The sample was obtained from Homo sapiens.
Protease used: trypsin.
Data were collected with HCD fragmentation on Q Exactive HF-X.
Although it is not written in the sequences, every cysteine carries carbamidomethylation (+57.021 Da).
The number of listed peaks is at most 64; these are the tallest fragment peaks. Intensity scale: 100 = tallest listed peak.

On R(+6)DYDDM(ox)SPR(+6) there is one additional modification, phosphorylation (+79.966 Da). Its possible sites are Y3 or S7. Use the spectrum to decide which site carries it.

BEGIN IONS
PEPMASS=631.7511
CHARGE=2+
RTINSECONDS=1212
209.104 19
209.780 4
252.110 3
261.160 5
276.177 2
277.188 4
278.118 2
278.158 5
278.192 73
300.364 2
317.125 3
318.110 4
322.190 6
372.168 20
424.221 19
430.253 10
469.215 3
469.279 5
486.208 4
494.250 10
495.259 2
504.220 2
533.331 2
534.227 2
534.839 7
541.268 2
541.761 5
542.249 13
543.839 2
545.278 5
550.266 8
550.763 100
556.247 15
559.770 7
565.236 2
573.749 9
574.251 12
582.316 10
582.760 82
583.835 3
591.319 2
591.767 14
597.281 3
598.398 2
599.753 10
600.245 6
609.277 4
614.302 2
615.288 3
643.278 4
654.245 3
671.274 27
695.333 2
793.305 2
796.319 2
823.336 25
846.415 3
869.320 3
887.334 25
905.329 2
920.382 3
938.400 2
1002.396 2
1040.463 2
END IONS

The modification lies on S7, hence R(+6)DYDDM(ox)S(ph)PR(+6). Compatible with b4 at 556.247 and b5 at 671.274: S7. Not compatible: Y3.

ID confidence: firm, 99%
Fragment annotation:
  261.160 y2-NH3
  278.158 b2
  278.192 y2
  494.250 y4-H3PO4
  556.247 b4
  582.760 precursor-H3PO4^2+
  599.753 precursor-CH4SO^2+
  609.277 y5-H3PO4
  643.278 a5
  654.245 b5-NH3
  671.274 b5
  887.334 b7-H3PO4
  1002.396 y8-H3PO4